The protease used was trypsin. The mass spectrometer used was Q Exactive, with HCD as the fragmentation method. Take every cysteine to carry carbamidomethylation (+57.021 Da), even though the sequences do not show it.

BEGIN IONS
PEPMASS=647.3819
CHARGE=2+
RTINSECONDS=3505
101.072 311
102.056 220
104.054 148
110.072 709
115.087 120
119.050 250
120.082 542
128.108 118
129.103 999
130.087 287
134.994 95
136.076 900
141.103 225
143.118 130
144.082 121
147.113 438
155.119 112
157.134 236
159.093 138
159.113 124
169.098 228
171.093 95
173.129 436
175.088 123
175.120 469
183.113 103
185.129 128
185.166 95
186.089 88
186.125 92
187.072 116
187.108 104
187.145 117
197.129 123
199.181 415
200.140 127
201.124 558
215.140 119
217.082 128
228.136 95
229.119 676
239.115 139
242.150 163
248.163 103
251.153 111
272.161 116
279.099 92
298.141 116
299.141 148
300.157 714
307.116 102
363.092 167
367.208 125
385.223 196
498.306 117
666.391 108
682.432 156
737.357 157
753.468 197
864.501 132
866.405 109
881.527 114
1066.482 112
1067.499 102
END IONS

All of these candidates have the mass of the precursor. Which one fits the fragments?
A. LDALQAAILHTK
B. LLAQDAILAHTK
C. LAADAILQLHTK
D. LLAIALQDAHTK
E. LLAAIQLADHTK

Candidate A. b and y ions matched: 9 for A, 5 for B, 5 for C, 3 for D and 3 for E.

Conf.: 0.99
Annotation:
* 147.11 = y1
* 248.16 = y2
* 385.22 = y3
* 498.31 = y4
* 682.43 = y6
* 753.47 = y7
* 881.53 = y8
* 229.12 = b2
* 300.16 = b3
* 129.10 = y1-H2O
* 130.09 = y1-NH3
* 367.21 = y3-H2O
* 864.50 = y8-NH3
* 201.12 = a2
* 272.16 = a3
* 101.07 = imm(Q)
* 110.07 = imm(H)